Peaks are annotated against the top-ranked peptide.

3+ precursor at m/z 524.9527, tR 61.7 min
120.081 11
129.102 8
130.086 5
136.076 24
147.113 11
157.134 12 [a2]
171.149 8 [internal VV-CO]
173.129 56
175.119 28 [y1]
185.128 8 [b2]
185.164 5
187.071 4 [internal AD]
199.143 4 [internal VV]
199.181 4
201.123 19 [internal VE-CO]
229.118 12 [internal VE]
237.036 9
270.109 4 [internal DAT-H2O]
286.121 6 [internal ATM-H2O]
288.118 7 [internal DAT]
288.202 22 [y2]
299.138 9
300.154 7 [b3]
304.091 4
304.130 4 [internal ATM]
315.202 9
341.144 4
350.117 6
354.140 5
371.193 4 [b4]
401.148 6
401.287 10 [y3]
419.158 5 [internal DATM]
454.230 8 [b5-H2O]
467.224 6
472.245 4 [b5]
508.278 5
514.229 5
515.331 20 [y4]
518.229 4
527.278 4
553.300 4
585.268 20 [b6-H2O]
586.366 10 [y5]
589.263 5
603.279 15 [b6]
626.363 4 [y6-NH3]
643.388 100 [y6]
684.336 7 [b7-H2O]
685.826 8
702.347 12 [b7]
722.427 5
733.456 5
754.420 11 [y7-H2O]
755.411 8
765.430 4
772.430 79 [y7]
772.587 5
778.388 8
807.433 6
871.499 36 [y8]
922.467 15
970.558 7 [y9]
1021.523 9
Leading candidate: LADATMVVEGANLIR (near certain, 99%)
Modified residues: none
Elemental formula: C67H117N19O22S
Calculated monoisotopic mass: 1571.8341 Da
Precursor mass error: +1.4 ppm
Matched intensity: 64%
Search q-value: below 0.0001
Precursor neutral mass: 1571.836 Da
Residues the ladder does not order: L1-A2

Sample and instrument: Sample origin: Maribacter sp. MAR_2009_72. Experimental condition: strain: MAR_2009_72 (DSM 29384); material: cells; medium: HaHa_100V with 0.3 g/L casamino acids; treatment: galactose; dose: 2 g/L; time: harvest at OD600 0.25. Protein digestion was performed with trypsin. Measured on Q Exactive HF (HCD).